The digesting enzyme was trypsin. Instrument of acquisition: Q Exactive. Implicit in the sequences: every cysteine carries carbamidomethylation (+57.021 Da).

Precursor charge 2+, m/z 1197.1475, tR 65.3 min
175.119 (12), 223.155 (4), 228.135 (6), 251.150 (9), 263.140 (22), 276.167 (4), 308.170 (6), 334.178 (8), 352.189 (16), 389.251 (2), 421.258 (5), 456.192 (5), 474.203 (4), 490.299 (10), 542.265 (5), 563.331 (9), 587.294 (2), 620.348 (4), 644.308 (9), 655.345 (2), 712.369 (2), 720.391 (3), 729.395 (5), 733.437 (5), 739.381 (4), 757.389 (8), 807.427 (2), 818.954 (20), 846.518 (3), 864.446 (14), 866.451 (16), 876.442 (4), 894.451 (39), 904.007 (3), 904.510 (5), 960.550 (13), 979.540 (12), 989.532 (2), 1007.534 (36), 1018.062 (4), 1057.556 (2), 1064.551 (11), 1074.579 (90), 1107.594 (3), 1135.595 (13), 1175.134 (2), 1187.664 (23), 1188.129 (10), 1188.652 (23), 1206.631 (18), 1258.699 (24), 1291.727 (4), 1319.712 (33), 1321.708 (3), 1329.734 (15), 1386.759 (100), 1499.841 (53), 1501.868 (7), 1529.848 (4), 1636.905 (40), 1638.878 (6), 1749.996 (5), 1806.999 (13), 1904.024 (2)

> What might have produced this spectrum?
1. GGLMDLGLHLGAALPIGSTETLTR | 99%

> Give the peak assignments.
- y_1 +R, 175.119
- y_2 +T, 276.167
- y_3 +L, 389.251
- y_4 +T, 490.299
- y_6 +TE, 720.391
- y_7 +S, 807.427
- y_8 +G, 864.446
- y_10 +PI, 1074.579
- y_11 +L, 1187.664
- y_12 +A, 1258.699
- y_13 +A, 1329.734
- y_14 +G, 1386.759
- y_15 +L, 1499.841
- y_16 +H, 1636.905
- y_16^2, 818.954
- y_17 +L, 1749.996
- y_18 +G, 1806.999
- y_18^2, 904.007
- y_19^2 +L, 960.550
- y_20^2 +D, 1018.062
- b_3 +GGL, 228.135
- b_5 +MD, 474.203
- b_7 +LG, 644.308
- b_8 +L, 757.389
- b_9 +H, 894.451
- b_10 +L, 1007.534
- b_11 +G, 1064.551
- b_12 +A, 1135.595
- b_13 +A, 1206.631
- b_14 +L, 1319.712
- b_16 +PI, 1529.848
- y_10-17, 1057.556
- b_5-18, 456.192
- b_8-18, 739.381
- b_9-18, 876.442
- b_10-18, 989.532
- a_8, 729.395
- a_9, 866.451
- a_10, 979.540
- a_12, 1107.594
- a_14, 1291.727
- internal LH-28, 223.155
- internal LH, 251.150
- internal GLH, 308.170
- internal LGLH, 421.258
- y_18^2 M+1, 904.510

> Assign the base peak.
mz=1386.759; ion=y_14; description=the last 14 residues (GAALPIGSTETLTR), charge 1+

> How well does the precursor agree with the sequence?
The calculated m/z is 1197.1465, so the error is +0.8 ppm.

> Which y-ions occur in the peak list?
y1, y2, y3, y4, y6, y7, y8, y10, y11, y12, y13, y14, y15, y16, y17, y18, y19 and y20.

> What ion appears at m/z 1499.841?
Identity of m/z 1499.841: y_15 - the last 15 residues (LGAALPIGSTETLTR), charge 1+.